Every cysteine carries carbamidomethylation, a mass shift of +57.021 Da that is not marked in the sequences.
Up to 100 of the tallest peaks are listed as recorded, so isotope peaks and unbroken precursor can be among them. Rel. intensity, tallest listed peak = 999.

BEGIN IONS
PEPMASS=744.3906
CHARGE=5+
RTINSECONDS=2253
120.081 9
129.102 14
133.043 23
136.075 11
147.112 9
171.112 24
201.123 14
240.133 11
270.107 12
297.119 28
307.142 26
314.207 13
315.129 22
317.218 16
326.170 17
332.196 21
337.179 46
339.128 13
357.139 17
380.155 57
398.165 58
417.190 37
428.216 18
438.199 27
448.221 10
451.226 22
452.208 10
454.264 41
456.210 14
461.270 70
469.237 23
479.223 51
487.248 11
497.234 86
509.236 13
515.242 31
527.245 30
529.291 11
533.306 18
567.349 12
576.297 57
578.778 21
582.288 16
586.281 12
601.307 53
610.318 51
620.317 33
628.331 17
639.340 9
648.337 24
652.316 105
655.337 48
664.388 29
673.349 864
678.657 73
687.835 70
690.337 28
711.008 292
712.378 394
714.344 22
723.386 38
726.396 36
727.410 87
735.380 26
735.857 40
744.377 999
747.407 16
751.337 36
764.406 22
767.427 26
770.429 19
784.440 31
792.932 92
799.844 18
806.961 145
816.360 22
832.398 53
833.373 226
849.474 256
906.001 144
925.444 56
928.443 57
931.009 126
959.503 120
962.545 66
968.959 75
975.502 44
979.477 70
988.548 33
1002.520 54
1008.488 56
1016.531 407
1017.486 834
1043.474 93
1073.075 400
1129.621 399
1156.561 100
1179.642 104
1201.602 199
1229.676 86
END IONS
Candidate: EGQTVILPVEKPIKPEGHLQMLYGNLCPDGSVAK 0.90
Protein: dihydroxy-acid dehydratase (PPAR00522_LOCUS10829, A0A7S0YG48)
Protein positions: 404-437
Precursor neutral mass: 3716.917 Da
Order not shown by the fragments: E1-Q3, T4-V5, L7-L26, G30-S31, V32-A33
Peak identities:
mz,ion
129.102,y1-H2O
133.043,imm. C(cam)
136.075,imm. Y
147.112,y1
201.123,y2-NH3
270.107,PDG internal
297.119,b3-H2O
314.207,TVI internal
315.129,b3
317.218,y3
326.170,PVE internal
337.179,y7^2
357.139,PDGS internal
398.165,b4-H2O
417.190,y8^2
448.221,LYGN internal
454.264,PVEK internal
456.210,PDGSV internal
461.270,y5
487.248,a5
497.234,b5-H2O
515.242,b5
527.245,PDGSVA internal
576.297,y6
610.318,b6-H2O
628.331,b6
655.337,y7-H2O
673.349,y7
806.961,b15-NH3^2
816.360,y8-NH3
833.373,y8
928.443,y9-H2O
1043.474,y10-NH3

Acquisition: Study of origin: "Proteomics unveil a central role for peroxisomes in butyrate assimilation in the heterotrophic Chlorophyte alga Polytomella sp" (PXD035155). The sample under study is from Polytomella sp. SAG 198.80. Experimental condition: strain: SAG 198.80; material: cells; medium: HBP medium with butyrate (1 gC/L); time: exponential growth phase. The digesting enzyme was trypsin. Acquired on Q Exactive HF.